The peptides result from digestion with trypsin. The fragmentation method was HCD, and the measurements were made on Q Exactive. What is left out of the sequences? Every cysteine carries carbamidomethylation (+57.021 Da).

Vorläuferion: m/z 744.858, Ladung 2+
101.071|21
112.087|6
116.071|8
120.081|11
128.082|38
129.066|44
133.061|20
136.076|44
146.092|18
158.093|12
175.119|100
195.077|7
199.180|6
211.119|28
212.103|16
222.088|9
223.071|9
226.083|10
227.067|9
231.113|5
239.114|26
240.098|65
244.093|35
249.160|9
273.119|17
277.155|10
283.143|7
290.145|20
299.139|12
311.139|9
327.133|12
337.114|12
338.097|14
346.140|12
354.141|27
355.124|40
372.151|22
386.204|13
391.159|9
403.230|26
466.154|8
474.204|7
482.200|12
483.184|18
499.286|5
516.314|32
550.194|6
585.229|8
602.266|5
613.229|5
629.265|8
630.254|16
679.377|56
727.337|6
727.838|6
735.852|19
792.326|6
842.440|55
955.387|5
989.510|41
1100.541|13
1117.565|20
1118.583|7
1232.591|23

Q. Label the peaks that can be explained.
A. y1 +R at 175.12, y2 +D at 290.15, y3 +L at 403.23, y4 +L at 516.31, y5 +Y at 679.38, y6 +Y at 842.44, y7 +F at 989.51, y8 +Q at 1117.57, y9 +D at 1232.59, b3 +QQD at 372.15, y1-NH3 at 158.09, y2-NH3 at 273.12, y3-NH3 at 386.20, y4-NH3 at 499.29, y8-NH3 at 1100.54, b2-H2O at 239.11, b2-NH3 at 240.10, b3-H2O at 354.14, b3-NH3 at 355.12, b4-H2O at 482.20, b4-NH3 at 483.18, b5-H2O at 629.27, b5-NH3 at 630.25, b6-H2O at 792.33, b7-H2O at 955.39, a1 at 101.07, prec-H2O²⁺ at 735.85, int. QD at 244.09, int. YL-CO at 249.16, int. YL at 277.16, int. FY-CO at 283.14, int. YY-CO at 299.14, int. FY at 311.14, int. YY at 327.13, int. DQF at 391.16, int. FYY at 474.20, imm. R-NH3 at 112.09, imm. F at 120.08, imm. Y at 136.08

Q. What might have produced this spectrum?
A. QQDQFYYLLDR, probability 0.99

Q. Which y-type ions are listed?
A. y1, y2, y3, y4, y5, y6, y7, y8 and y9.

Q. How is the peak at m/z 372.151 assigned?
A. The peak at m/z 372.151 belongs to b3, i.e. the first 3 residues (QQD), charge 1+.